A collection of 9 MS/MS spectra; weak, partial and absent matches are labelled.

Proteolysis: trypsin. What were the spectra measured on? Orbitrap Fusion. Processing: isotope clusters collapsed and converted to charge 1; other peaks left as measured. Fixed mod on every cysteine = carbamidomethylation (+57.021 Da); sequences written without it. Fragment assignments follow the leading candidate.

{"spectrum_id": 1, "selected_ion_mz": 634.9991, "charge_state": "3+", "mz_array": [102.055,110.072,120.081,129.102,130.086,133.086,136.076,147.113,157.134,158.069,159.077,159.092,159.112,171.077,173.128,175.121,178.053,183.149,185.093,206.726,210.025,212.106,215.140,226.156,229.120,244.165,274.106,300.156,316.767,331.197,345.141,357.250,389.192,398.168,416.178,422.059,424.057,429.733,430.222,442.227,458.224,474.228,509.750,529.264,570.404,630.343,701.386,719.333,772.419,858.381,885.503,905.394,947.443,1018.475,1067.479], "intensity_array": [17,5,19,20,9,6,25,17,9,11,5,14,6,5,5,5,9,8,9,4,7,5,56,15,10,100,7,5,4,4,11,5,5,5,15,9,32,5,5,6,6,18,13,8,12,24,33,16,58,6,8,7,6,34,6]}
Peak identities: 102.055: imm E | 129.102: y1-H2O | 130.086: y1-NH3 | 147.113: y1 | 159.077: internal-AS | 226.156: y2-H2O | 229.120: internal-ID | 244.165: y2 | 300.156: internal-IDA | 345.141: internal-ASAD | 357.250: y3 | 474.228: b8^2 | 509.750: b9^2 | 630.343: y6 | 701.386: y7 | 719.333: b6 | 772.419: y8 | 885.503: y9 | 947.443: b8 | 1018.475: b9
Possible sequences:
1. M[Oxidation]NKSELIDAIAASADIPK	secure
Residues the ladder does not order: M1-L6, I7-D8, S13-D15

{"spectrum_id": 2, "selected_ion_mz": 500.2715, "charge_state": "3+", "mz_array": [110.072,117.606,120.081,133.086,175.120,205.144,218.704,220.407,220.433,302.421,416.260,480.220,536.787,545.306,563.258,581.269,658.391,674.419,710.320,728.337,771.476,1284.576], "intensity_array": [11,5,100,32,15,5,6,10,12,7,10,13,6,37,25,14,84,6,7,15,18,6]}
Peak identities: 110.072: imm H | 120.081: imm F | 175.120: y1 | 416.260: y3 | 480.220: b5 | 545.306: y4 | 563.258: b6-H2O | 581.269: b6 | 658.391: y5 | 710.320: b7-H2O | 728.337: b7 | 771.476: y6
Possible sequences:
1. HGEGVTFIIEQLR	secure
Residues the ladder does not order: H1-V5, Q11-L12

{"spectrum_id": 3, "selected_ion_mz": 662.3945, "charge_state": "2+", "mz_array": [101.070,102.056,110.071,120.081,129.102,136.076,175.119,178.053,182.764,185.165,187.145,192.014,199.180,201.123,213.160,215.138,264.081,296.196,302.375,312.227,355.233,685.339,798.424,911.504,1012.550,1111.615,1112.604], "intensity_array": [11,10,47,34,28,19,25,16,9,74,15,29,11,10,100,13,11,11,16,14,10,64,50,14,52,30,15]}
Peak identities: 102.056: imm E | 110.071: imm H | 175.119: y1 | 185.165: a2 | 187.145: internal-TL-CO | 201.123: internal-VT | 213.160: b2 | 215.138: internal-TL | 312.227: b3 | 685.339: y5 | 798.424: y6 | 911.504: y7 | 1012.550: y8 | 1111.615: y9
Possible sequences:
1. VLVTLLHEMIR	secure
Residues the ladder does not order: V1-L2, H7-I10

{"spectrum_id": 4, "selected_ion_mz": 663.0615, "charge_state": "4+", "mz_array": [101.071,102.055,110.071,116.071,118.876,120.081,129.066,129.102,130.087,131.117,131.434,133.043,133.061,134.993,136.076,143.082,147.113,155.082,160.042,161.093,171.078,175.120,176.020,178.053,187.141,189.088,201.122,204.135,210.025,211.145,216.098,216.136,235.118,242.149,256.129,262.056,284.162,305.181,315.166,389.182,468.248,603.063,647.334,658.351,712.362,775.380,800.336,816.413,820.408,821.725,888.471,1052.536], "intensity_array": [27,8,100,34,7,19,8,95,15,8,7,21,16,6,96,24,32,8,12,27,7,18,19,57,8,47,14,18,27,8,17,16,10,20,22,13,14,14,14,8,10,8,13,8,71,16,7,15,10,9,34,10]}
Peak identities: 102.055: imm E | 110.071: imm H | 120.081: imm F | 129.102: y1-H2O | 130.087: y1-NH3 | 133.043: imm C(cam) | 136.076: imm Y | 147.113: y1 | 161.093: a2 | 171.078: b2-H2O | 189.088: b2 | 204.135: y2 | 211.145: internal-PI | 235.118: internal-HP | 284.162: b3-H2O | 305.181: y3 | 468.248: y4 | 712.362: y6 | 800.336: y13^2
Possible sequences:
1. STLCKPIHLDVCSECHPFYTGK	probable
Residues the ladder does not order: S1-T2, L3-L9, D10-H16, P17-F18

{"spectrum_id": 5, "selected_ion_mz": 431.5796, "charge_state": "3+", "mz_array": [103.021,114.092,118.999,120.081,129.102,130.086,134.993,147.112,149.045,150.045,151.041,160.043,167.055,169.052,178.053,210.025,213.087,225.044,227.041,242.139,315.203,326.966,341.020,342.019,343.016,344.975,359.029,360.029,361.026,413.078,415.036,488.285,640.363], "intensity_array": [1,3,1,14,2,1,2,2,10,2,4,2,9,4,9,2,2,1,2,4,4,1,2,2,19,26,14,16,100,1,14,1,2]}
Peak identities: 120.081: imm F | 129.102: y1-H2O | 130.086: y1-NH3 | 147.112: y1 | 315.203: y3 | 488.285: b4-H2O | 640.363: y6
Possible sequences:
1. KLYTFPDLPAK	probable
Residues the ladder does not order: K1-F5, P6-L8, P9-A10

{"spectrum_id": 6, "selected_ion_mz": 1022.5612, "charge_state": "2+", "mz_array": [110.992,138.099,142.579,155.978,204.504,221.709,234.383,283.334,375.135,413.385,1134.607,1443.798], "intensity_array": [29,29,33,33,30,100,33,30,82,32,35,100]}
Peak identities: 375.135: b3 | 1134.607: y10 | 1443.798: y13
Possible sequences:
1. CDVILPLVAIATPIEYTR	uncertain

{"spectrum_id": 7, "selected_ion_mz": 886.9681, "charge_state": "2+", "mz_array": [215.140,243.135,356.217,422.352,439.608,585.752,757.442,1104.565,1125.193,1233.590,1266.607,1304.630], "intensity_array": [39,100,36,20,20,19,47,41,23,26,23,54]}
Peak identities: 215.140: a2 | 243.135: b2 | 356.217: b3 | 757.442: y7 | 1104.565: y10 | 1233.590: y11 | 1304.630: y12
Possible sequences:
1. ELIIAESEMPALMGLR	probable
Residues the ladder does not order: E1-L2, S7-M9, P10-R16

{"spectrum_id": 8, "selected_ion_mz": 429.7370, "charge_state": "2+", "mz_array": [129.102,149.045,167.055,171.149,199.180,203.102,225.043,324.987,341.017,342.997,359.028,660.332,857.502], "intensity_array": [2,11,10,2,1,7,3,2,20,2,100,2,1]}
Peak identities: 171.149: a2 | 660.332: y5
Possible sequences:
1. VVEELNR	uncertain

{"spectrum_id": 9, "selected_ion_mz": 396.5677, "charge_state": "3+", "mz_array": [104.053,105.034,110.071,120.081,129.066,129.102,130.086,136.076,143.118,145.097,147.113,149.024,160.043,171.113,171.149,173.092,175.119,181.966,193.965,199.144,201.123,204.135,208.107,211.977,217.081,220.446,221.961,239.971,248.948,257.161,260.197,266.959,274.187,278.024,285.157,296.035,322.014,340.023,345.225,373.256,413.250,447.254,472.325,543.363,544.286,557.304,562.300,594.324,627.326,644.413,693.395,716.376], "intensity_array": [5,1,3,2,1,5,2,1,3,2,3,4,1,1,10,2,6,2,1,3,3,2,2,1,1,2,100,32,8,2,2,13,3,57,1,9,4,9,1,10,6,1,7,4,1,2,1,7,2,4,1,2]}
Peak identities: 104.053: imm M | 175.119: y1 | 257.161: y2-NH3 | 274.187: y2 | 373.256: y3 | 413.250: b4 | 472.325: y4 | 543.363: y5 | 544.286: b5 | 627.326: b6-H2O | 644.413: y6 | 716.376: b7
Possible sequences:
1. KGQVMTAVVVR	probable
Residues the ladder does not order: K1-V4